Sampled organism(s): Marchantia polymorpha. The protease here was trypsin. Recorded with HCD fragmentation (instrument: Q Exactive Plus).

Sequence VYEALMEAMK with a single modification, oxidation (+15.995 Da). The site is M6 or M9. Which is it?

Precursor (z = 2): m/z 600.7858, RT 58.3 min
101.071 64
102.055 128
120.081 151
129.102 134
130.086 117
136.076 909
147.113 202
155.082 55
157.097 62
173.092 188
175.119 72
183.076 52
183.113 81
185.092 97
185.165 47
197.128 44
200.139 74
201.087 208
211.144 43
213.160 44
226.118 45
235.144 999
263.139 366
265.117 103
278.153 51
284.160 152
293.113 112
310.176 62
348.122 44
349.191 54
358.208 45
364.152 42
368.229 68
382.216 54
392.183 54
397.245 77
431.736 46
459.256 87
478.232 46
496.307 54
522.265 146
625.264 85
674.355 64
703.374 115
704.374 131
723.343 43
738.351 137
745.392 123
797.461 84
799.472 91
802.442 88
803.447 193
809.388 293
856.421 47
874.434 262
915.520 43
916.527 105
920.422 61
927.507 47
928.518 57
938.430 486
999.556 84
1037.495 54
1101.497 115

Looking at y2 at 278.153, y3 at 349.191 and y4 at 478.232, the match is with M6, not with M9. The modification is located at M6, i.e. VYEALM(+15.99)EAMK.

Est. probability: 0.99
Interpreted peaks:
102.055	immonium E
129.102	y1-H2O
130.086	y1-NH3
136.076	immonium Y
147.113	y1
173.092	internal EA-CO
183.076	internal EA-H2O
201.087	internal EA
235.144	a2
263.139	b2
265.117	internal YE-CO
278.153	y2
293.113	internal YE
348.122	internal M(+15.99)EA
349.191	y3
364.152	internal YEA
392.183	b3
478.232	y4
625.264	y5
674.355	y6-CH4SO
723.343	b6
738.351	y6
745.392	y7-CH4SO
809.388	y7
874.434	y8-CH4SO
920.422	y8-H2O
938.430	y8
1037.495	y9-CH4SO
1101.497	y9
Looks chimeric with: SPVLVATDVAAR, 2+, precursor 599.84. Ions: y1 175.119, b2 185.092, b3 284.160, b4 397.245, y7 703.374, y8 802.442, y9 915.520